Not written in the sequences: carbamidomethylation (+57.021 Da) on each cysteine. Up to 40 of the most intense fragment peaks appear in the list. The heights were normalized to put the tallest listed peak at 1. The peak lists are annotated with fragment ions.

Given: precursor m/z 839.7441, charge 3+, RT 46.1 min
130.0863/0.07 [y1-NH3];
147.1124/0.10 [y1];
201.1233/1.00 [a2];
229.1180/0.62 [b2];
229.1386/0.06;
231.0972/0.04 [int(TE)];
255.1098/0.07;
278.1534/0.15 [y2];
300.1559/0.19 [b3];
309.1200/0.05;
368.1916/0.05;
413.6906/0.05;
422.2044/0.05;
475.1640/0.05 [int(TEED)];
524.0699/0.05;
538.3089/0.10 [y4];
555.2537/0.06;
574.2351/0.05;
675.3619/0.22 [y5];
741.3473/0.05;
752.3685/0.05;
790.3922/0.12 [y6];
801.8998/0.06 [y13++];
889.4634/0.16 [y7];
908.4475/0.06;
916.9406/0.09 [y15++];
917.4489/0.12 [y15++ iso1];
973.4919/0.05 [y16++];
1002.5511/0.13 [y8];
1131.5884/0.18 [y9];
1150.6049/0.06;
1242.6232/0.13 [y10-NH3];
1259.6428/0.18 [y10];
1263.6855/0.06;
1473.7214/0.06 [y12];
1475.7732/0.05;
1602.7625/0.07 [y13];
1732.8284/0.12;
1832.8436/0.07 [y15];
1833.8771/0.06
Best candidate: DLANGTLTEEDVQEIVDHFIMK, probability 0.99
Modifications: none
Share of listed intensity explained: 80%
Cleavages seen: 15 of 21
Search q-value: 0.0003
Precursor neutral mass: 2516.210 Da
Residues the ladder does not order: D1-L2, N4-T6, T8-E9, D11-V12, F19-I20

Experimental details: Protease for the digest: trypsin. Spectra were acquired by HCD fragmentation; the instrument was Q Exactive HF.